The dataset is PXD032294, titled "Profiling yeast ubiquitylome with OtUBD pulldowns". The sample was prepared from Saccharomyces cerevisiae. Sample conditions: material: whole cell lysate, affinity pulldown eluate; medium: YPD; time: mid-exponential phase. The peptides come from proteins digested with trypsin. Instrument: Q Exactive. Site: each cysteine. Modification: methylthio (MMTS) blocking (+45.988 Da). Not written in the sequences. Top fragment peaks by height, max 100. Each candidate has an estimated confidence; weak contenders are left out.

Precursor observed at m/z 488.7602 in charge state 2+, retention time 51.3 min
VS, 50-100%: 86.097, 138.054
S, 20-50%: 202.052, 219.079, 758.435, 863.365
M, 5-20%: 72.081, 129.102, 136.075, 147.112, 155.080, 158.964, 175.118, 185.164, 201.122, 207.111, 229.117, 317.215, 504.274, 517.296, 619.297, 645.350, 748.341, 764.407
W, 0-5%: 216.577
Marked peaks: 86.097 -> immonium L/I, 758.435 -> y7, 219.079 -> b2, 129.102 -> y1-H2O, 155.080 -> b2-CH4SO, 517.296 -> y5, 317.215 -> y3, 147.112 -> y1, 645.350 -> y6
Possible identities:
#1 AM[+15.9949]LQAEGIK (near certain)
Modified residues: oxidation on M2
Formula: C41H73N11O14S
Cleavages seen: 5 of 8
Protein match: Ribosomal RNA-processing protein 14 (RRP14, P36080)
Location: 331-339
Residues the ladder does not order: A1-M2, A5-E6, G7-I8